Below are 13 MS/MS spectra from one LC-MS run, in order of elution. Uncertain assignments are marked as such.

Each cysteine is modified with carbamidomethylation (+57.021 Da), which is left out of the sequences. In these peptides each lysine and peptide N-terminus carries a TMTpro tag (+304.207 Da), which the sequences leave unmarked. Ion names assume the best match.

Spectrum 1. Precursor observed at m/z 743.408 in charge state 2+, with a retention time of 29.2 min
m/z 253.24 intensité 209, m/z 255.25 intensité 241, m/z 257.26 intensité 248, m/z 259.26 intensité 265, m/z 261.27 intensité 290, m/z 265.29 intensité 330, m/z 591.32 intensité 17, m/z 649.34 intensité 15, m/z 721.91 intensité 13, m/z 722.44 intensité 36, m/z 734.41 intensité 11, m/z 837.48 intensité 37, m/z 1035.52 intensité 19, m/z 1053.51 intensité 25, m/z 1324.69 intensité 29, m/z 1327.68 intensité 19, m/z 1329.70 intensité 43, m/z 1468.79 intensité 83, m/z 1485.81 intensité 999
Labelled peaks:
y3+: 722.44
y4+: 837.48
b3+: 649.34
b6+: 1035.52
precursor-H2O++: 734.41
precursor+: 1485.81
Possible sequences:
- TQDDRDK (high)
Theoretical neutral mass: 1484.8080 Da
Explained intensity: 38%
Bonds covered: 3 of 6

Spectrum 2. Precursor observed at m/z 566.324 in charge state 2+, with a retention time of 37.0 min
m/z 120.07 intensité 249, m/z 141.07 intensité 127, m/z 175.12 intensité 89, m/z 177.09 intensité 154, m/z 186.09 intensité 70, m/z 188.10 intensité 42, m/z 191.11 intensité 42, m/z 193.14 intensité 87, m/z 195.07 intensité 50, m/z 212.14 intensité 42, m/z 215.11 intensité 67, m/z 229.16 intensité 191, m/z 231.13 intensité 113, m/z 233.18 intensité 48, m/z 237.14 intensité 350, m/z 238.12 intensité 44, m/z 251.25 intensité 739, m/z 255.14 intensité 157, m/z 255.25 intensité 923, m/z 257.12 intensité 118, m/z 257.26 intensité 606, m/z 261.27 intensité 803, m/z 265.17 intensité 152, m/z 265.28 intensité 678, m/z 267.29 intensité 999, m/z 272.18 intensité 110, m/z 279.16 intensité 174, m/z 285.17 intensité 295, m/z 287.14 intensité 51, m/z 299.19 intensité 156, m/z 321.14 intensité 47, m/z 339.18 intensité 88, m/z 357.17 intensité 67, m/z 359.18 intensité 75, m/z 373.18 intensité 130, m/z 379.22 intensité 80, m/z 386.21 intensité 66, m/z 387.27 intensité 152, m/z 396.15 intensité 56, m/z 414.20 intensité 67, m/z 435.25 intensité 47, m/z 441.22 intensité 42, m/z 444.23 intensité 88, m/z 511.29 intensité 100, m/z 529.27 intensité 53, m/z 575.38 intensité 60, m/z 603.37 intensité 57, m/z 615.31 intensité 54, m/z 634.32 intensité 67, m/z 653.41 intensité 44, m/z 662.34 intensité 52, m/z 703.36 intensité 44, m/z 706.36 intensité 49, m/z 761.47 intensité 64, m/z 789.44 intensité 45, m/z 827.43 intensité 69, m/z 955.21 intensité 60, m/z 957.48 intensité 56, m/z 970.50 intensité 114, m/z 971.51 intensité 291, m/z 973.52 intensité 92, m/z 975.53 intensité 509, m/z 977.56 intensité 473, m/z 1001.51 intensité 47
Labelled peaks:
y1+: 175.12
y5+: 529.27
b3+: 603.37
b5+: 789.44
a3+: 575.38
Possible sequences:
- AVQGEAPR (high)
Theoretical neutral mass: 1130.6369 Da
Explained intensity: 3%
Bonds covered: 3 of 7

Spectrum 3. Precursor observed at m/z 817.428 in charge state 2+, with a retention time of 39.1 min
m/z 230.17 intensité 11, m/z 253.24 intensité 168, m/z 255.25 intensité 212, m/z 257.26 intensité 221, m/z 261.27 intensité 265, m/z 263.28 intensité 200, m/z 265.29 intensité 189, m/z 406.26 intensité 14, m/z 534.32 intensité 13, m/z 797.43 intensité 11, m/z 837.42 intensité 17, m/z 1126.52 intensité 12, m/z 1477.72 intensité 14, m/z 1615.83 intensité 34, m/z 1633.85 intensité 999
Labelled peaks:
y5+: 797.43
b1+: 406.26
b2+: 534.32
b5+: 837.42
b8+: 1126.52
precursor+: 1633.85
Possible sequences:
- TQTSDSSDGK (high)
Theoretical neutral mass: 1632.8452 Da
Explained intensity: 45%
Bonds covered: 4 of 9

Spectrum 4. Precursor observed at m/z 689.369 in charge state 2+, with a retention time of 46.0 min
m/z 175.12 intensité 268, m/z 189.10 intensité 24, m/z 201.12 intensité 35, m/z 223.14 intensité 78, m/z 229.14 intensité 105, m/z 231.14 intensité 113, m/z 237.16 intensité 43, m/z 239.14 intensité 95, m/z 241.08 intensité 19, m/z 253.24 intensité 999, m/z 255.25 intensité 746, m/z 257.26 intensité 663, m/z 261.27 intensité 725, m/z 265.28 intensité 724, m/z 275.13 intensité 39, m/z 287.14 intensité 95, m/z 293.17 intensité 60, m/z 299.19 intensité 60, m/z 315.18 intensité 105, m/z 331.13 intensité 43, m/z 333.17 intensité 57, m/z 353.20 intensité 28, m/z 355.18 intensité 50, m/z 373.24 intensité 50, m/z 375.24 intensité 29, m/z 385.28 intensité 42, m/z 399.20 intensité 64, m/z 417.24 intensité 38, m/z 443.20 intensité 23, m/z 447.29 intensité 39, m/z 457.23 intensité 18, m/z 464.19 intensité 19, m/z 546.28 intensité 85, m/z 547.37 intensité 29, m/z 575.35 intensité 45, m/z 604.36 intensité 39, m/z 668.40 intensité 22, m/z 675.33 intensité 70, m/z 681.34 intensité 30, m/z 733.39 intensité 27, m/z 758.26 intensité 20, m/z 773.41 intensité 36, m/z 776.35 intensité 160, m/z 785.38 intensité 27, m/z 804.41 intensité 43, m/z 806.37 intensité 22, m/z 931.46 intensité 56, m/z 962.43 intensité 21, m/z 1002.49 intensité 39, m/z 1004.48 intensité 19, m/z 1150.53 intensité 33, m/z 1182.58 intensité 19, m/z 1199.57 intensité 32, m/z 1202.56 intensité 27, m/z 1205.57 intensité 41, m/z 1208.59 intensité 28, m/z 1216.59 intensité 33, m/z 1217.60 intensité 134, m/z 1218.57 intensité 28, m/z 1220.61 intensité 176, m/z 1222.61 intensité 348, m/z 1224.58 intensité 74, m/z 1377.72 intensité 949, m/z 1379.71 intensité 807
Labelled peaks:
y1+: 175.12
y3+: 417.24
y4+: 546.28
y5+: 675.33
y7+: 931.46
y8+: 1002.49
b2+: 447.29
b3+: 575.35
y6-H2O+: 785.38
y7-H2O++: 457.23
precursor+: 1377.72
Possible sequences:
- AAQQEELER (high)
Theoretical neutral mass: 1376.7220 Da
Explained intensity: 18%
Bonds covered: 7 of 8

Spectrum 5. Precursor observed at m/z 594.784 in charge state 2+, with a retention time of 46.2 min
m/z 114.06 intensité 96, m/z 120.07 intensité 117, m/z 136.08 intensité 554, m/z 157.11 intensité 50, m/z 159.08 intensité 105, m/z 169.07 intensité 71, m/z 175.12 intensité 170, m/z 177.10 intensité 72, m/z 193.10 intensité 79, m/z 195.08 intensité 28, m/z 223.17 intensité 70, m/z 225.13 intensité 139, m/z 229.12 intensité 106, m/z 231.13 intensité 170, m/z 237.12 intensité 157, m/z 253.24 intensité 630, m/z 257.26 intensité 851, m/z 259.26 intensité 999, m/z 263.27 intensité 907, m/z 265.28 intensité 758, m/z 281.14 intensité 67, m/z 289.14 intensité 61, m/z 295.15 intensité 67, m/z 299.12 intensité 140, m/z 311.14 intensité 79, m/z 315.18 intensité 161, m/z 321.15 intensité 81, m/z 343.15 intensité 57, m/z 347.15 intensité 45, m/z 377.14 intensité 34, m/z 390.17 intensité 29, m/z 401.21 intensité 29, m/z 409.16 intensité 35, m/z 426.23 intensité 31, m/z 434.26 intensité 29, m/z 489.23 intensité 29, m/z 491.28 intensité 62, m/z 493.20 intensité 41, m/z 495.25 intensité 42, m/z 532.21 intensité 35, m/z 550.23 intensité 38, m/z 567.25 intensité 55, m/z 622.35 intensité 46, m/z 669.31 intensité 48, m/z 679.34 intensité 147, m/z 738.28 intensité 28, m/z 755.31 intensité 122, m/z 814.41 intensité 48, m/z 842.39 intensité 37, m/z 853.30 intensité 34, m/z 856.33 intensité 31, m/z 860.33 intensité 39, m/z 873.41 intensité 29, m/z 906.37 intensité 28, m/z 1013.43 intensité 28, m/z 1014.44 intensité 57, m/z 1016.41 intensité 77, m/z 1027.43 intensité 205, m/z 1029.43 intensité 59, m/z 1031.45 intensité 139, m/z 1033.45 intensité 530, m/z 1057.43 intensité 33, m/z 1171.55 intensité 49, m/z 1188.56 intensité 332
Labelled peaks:
y1+: 175.12
y5+: 567.25
y7+: 755.31
b1+: 434.26
b2+: 491.28
b4+: 679.34
b5+: 842.39
b7+: 1014.44
y4-NH3+: 493.20
y5-NH3+: 550.23
y7-NH3+: 738.28
a5+: 814.41
precursor+: 1188.56
imm(Y): 136.08
Possible sequences:
- EGMGYGDR (high)
Theoretical neutral mass: 1187.5566 Da
Explained intensity: 18%
Bonds covered: 6 of 7

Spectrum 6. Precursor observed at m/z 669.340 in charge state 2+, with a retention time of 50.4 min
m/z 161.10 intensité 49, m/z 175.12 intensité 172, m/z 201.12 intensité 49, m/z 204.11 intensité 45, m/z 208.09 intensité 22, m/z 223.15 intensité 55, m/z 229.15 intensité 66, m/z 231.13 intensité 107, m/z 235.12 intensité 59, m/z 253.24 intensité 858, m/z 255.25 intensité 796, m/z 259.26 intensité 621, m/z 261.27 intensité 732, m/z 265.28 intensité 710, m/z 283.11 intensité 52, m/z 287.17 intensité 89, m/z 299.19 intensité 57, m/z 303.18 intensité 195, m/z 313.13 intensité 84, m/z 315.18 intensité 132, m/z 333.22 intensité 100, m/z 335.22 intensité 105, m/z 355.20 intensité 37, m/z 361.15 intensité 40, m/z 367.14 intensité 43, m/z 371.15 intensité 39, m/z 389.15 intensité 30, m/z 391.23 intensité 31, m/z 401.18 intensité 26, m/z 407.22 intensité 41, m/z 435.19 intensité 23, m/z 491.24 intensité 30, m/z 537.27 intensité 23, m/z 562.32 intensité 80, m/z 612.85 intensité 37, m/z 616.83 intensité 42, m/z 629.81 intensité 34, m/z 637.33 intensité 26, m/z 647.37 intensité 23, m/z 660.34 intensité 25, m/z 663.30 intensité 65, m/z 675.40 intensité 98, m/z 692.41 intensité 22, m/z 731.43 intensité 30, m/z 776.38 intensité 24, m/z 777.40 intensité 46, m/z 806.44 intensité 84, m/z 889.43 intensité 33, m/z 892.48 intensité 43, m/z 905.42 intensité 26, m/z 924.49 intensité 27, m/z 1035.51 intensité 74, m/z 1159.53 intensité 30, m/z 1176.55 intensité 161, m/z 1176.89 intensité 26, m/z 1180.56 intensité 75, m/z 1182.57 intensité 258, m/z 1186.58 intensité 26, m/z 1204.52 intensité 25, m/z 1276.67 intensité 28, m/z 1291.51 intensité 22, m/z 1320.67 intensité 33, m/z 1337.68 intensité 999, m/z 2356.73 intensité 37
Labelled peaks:
y1+: 175.12
y2+: 303.18
y5+: 663.30
y6+: 776.38
y7+: 905.42
b2+: 562.32
b3+: 675.40
b4+: 806.44
b6+: 1035.51
y3-NH3+: 401.18
precursor-H2O++: 660.34
precursor+: 1337.68
Possible sequences:
- QEIMNDQR (high)
Theoretical neutral mass: 1336.6730 Da
Explained intensity: 23%
Bonds covered: 6 of 7

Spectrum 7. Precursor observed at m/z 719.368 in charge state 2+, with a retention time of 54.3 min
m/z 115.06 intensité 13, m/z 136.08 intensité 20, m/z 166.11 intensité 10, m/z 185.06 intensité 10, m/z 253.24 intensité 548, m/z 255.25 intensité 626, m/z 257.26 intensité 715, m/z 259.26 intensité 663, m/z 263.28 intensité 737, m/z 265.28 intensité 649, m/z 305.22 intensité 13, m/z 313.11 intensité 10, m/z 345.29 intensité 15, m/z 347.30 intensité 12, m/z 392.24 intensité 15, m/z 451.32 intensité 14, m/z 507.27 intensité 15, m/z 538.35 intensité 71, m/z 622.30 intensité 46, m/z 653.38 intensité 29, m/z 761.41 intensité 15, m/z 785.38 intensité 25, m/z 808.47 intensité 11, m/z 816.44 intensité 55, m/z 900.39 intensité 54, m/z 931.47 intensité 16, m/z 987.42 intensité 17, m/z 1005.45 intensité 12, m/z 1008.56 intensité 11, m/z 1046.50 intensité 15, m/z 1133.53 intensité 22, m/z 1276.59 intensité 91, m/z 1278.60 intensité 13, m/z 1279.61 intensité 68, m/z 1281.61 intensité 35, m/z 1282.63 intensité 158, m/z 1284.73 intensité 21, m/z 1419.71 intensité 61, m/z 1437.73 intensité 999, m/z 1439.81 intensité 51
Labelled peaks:
y1+: 451.32
y2+: 538.35
y3+: 653.38
y4+: 816.44
y5+: 931.47
y6+: 1046.50
b1+: 392.24
b2+: 507.27
b3+: 622.30
b4+: 785.38
b5+: 900.39
b6+: 987.42
precursor+: 1437.73
imm(Y): 136.08
Possible sequences:
- SDDYDSK (high)
Theoretical neutral mass: 1436.7280 Da
Explained intensity: 23%
Bonds covered: 6 of 6

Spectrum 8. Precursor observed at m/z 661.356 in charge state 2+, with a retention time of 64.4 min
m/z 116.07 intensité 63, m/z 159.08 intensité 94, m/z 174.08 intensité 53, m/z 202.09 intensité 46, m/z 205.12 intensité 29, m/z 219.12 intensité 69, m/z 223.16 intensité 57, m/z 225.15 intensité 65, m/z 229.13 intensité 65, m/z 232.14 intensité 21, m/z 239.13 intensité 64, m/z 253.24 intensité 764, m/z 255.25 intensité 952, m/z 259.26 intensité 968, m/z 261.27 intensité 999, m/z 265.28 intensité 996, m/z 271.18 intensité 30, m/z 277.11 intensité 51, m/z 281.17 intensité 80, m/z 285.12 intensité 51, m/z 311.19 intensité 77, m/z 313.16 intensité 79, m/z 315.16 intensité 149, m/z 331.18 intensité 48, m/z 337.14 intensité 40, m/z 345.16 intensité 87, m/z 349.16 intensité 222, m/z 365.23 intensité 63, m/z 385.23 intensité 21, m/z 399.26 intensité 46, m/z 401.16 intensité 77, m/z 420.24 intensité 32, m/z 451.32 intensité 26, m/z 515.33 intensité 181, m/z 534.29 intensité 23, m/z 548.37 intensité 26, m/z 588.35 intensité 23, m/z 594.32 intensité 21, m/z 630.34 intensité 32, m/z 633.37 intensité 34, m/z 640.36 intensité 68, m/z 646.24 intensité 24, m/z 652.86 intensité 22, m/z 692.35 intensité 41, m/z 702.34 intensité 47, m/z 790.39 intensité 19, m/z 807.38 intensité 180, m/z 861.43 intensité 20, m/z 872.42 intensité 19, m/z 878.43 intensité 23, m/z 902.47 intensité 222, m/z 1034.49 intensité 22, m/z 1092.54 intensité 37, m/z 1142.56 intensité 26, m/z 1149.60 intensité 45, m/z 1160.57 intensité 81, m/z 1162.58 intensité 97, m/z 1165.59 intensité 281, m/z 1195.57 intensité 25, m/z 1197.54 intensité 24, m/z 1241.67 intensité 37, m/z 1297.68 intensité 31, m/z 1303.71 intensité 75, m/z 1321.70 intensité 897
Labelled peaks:
y4+: 515.33
y8+: 902.47
b1+: 420.24
b2+: 534.29
b4+: 692.35
b5+: 807.38
b7+: 1034.49
y2-NH3+: 271.18
y3-NH3+: 385.23
precursor+: 1321.70
Possible sequences:
- DNSADINLR (high)
Theoretical neutral mass: 1320.6958 Da
Explained intensity: 18%
Bonds covered: 5 of 8
Protein match: Glucose-6-phosphate isomerase (GPI, P50309)
Protein's organism: Cricetulus griseus

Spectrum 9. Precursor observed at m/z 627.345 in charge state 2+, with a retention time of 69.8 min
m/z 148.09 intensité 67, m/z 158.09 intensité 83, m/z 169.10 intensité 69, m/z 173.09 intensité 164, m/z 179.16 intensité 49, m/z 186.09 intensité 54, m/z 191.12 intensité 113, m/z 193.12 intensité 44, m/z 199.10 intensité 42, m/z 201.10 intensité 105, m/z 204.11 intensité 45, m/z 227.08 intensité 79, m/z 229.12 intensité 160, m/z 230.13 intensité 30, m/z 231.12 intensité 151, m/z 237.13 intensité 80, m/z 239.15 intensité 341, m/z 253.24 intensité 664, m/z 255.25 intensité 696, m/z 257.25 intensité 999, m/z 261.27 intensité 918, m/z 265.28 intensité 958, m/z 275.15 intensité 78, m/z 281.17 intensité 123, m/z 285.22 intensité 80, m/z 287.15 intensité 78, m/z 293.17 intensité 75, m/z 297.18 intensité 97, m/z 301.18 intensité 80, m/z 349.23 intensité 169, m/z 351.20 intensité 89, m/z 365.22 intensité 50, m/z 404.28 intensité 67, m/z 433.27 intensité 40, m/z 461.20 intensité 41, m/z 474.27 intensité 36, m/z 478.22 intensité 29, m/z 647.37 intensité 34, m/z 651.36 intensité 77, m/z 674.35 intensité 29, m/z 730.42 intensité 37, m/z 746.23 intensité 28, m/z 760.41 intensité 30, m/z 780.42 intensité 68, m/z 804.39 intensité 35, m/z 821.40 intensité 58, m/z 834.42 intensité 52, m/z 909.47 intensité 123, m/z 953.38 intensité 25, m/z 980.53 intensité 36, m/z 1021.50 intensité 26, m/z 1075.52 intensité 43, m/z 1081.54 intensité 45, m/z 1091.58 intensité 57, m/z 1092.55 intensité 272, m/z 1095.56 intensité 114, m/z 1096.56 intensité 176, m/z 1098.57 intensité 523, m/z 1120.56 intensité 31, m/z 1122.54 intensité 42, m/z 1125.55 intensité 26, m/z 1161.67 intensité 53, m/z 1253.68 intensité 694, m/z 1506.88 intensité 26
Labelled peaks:
y4+: 474.27
y6+: 674.35
y7+: 821.40
b1+: 433.27
b4+: 780.42
b5+: 909.47
y1-NH3+: 158.09
y4-NH3++: 229.12
y7-NH3+: 804.39
precursor+: 1253.68
Possible sequences:
- QFAEEVAR (high)
Theoretical neutral mass: 1252.6736 Da
Explained intensity: 14%
Bonds covered: 4 of 7
Protein match: Sodium-coupled neutral amino acid transporter 10 isoform X1 (Slc38a10, A0A9J7GF14)
Protein's organism: Cricetulus griseus

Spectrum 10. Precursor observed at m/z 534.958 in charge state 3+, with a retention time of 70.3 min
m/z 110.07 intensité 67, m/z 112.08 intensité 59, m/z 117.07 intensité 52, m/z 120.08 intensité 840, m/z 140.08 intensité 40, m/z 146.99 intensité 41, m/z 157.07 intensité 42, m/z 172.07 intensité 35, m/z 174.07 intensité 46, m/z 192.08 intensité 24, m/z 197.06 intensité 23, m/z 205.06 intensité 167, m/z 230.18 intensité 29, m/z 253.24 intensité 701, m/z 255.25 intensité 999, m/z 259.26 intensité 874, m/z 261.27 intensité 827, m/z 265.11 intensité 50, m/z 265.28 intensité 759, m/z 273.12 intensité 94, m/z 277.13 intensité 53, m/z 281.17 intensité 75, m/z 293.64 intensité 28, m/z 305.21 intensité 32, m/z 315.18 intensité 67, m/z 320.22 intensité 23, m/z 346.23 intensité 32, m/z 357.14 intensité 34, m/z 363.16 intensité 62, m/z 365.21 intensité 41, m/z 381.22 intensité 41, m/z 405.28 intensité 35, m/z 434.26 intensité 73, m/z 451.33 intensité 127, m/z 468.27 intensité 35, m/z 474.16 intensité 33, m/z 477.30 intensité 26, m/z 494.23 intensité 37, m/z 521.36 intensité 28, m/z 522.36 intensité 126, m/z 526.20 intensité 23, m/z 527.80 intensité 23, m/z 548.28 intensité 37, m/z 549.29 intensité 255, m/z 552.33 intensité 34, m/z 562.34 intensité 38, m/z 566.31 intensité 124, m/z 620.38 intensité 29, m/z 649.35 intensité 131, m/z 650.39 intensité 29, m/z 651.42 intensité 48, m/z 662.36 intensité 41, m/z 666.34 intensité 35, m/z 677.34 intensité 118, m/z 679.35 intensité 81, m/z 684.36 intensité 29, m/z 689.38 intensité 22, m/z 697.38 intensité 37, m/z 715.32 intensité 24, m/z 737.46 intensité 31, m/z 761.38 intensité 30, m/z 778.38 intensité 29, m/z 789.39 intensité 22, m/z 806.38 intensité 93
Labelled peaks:
y1+: 451.33
y2+: 522.36
y6++: 527.80
b1+: 434.26
b2+: 549.29
b3+: 677.34
b4+: 806.38
a3+: 649.35
imm(F): 120.08
cleaved tag: 305.21
Possible sequences:
- EDQEFQAK (high)
Theoretical neutral mass: 1601.8546 Da
Explained intensity: 22%
Bonds covered: 6 of 7
Protein match: p125 (Xpc, G3GS15)
Protein's organism: Cricetulus griseus

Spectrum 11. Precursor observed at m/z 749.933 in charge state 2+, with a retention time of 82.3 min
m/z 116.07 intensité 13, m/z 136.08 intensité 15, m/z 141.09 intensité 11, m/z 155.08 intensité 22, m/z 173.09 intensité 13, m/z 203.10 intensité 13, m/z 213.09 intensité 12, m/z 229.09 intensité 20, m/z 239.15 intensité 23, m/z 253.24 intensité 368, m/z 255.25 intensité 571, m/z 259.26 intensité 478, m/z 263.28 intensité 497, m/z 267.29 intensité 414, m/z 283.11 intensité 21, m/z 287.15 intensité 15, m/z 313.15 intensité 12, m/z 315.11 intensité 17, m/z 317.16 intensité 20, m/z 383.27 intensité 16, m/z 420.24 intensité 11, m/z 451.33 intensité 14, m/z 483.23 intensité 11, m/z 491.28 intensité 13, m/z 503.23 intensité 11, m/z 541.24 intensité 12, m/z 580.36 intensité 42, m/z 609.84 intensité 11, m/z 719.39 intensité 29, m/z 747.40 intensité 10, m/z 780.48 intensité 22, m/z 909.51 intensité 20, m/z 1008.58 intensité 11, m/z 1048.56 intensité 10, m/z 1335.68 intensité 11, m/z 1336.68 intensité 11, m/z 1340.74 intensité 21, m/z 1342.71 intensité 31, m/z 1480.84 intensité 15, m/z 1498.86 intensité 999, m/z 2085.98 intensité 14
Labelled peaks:
y1+: 451.33
y2+: 580.36
y4+: 780.48
y6+: 1008.58
b1+: 420.24
b2+: 491.28
b4+: 719.39
b7+: 1048.56
precursor+: 1498.86
Possible sequences:
- DAVESIEK (high)
Theoretical neutral mass: 1497.8536 Da
Explained intensity: 30%
Bonds covered: 5 of 7

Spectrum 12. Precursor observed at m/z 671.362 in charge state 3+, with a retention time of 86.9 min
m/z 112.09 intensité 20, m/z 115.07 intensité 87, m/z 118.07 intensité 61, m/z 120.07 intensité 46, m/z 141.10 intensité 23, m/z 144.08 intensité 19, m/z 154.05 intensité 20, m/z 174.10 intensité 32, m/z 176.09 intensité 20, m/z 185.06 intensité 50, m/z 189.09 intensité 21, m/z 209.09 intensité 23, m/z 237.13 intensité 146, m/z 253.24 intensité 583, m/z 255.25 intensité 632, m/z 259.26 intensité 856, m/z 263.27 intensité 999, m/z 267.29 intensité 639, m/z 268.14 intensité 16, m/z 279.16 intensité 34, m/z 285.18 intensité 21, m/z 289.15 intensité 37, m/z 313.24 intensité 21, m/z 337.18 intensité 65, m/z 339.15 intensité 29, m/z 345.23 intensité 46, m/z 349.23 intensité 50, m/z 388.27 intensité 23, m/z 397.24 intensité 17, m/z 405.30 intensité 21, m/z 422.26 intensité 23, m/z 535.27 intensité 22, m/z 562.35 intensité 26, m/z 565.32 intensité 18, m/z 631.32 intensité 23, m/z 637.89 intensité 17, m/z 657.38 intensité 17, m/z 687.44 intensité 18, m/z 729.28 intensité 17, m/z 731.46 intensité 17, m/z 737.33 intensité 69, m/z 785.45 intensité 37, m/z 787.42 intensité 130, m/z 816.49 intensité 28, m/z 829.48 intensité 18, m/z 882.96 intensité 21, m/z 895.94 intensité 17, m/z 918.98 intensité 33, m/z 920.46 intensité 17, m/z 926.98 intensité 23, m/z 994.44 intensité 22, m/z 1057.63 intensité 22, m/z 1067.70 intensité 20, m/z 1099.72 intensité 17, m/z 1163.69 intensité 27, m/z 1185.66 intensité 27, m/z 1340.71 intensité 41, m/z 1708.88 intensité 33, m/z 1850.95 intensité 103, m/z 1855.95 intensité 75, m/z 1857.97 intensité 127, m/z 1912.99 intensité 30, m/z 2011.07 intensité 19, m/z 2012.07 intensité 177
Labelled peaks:
b2+: 535.27
b4+: 737.33
y3-NH3+: 687.44
y4-NH3+: 816.49
y6-H2O+: 1057.63
precursor+: 2012.07
Possible sequences:
- DDSDLSELEKPR (low)

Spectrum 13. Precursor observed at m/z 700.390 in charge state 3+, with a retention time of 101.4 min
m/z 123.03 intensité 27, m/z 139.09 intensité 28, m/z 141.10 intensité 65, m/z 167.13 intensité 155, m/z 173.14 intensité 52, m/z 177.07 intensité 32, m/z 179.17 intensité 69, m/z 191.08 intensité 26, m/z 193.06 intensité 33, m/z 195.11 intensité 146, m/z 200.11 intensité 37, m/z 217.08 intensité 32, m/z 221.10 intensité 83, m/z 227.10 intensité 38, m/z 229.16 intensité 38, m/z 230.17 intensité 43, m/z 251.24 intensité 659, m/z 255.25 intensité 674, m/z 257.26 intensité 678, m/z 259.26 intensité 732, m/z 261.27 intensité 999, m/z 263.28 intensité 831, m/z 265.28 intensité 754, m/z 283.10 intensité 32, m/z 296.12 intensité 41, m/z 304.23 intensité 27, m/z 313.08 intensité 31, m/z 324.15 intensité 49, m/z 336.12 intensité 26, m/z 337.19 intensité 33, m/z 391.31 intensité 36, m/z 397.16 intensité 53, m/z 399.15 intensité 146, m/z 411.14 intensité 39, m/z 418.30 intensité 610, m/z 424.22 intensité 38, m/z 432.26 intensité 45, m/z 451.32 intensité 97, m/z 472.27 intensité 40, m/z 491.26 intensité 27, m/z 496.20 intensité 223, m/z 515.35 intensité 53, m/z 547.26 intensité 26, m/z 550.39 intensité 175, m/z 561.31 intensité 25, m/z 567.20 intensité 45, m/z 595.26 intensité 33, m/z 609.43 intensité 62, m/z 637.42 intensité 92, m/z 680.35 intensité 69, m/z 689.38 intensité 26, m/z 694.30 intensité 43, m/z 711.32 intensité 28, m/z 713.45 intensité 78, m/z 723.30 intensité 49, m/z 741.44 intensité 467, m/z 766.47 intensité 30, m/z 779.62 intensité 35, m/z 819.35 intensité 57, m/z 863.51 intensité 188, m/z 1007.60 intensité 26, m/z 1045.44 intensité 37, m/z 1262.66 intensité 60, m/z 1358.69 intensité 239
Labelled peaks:
y1+: 451.32
y2+: 550.39
y3+: 637.42
y4+: 766.47
y5+: 863.51
y5++: 432.26
y10+: 1358.69
b1+: 418.30
b2+: 515.35
b4+: 741.44
a4+: 713.45
int. PPE: 324.15
int. PPADD: 496.20
Possible sequences:
- LPPEPPADDPESVK (very high)
Theoretical neutral mass: 2098.1443 Da
Explained intensity: 24%
Bonds covered: 8 of 13

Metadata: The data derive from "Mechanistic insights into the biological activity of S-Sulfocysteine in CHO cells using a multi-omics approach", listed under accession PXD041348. Species sampled: Cricetulus griseus. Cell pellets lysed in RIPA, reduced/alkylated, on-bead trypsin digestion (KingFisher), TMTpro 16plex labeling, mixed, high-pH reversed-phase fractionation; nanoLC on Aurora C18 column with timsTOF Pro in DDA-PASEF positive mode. The sample: run type: fraction series; strain: CHO-K1 GS; material: cells; extract: tryptic peptides, high pH reversed-phase fraction; fraction: fraction 1. The protease here was trypsin. Acquisition was done on timsTOF Pro.